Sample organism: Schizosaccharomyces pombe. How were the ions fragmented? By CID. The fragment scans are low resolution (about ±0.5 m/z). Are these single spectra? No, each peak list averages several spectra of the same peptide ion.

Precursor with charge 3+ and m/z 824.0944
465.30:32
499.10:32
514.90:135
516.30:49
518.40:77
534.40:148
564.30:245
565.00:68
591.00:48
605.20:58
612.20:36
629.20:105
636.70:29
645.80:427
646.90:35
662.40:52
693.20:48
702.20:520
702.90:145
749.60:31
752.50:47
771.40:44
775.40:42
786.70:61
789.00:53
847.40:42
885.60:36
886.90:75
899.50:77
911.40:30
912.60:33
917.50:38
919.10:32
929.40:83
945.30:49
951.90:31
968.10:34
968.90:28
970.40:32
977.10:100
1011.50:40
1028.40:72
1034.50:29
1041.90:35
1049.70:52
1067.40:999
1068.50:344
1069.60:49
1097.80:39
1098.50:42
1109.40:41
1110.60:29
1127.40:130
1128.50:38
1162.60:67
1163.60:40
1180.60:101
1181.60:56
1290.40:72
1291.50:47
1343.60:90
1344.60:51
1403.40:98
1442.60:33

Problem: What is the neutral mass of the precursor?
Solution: 2469.261 Da = 3 × (m/z − 1.00728).

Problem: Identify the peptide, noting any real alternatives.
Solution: C[Carbamidomethyl]QNLIGSGVVVYLPAFFSELEK
Match probability: 0.99

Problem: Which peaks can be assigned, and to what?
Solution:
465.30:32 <?>
499.10:32 <b4-NH3>
514.90:135 <b10^2+>
516.30:49 <b4>
518.40:77 <?>
534.40:148 <y9^2+>
564.30:245 <b11^2+>
565.00:68 <?>
591.00:48 <?>
605.20:58 <y5>
612.20:36 <b5-NH3>
629.20:105 <b5>
636.70:29 <?>
645.80:427 <b12^2+>
646.90:35 <?>
662.40:52 <?>
693.20:48 <?>
702.20:520 <b13^2+>
702.90:145 <?>
749.60:31 <?>
752.50:47 <?>
771.40:44 <y13^2+>
775.40:42 <?>
786.70:61 <?>
789.00:53 <?>
847.40:42 <?>
885.60:36 <?>
886.90:75 <?>
899.50:77 <y7>
911.40:30 <b9-H2O>
912.60:33 <?>
917.50:38 <?>
919.10:32 <?>
929.40:83 <b9>
945.30:49 <?>
951.90:31 <?>
968.10:34 <?>
968.90:28 <?>
970.40:32 <y8>
977.10:100 <b18^2+>
1011.50:40 <?>
1028.40:72 <b10>
1034.50:29 <y19^2+>
1041.90:35 <?>
1049.70:52 <?>
1067.40:999 <y9>
1068.50:344 <y9 isotope>
1069.60:49 <?>
1097.80:39 <?>
1098.50:42 <?>
1109.40:41 <?>
1110.60:29 <?>
1127.40:130 <b11>
1128.50:38 <b11 isotope>
1162.60:67 <?>
1163.60:40 <?>
1180.60:101 <y10>
1181.60:56 <y10 isotope>
1290.40:72 <b12>
1291.50:47 <b12 isotope>
1343.60:90 <y11>
1344.60:51 <y11 isotope>
1403.40:98 <b13>
1442.60:33 <y12>

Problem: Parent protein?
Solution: Adenylosuccinate synthetase (ade2, Q02787), residues 77 to 98.

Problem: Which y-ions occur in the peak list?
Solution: y5, y7, y8, y9, y10, y11, y12, y13 and y19.

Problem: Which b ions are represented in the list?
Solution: b4, b5, b9, b10, b11, b12, b13 and b18.

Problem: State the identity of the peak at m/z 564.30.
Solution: That's b11^2+ at m/z 564.30, in other words the first 11 residues (CQNLIGSGVVV), charge 2+.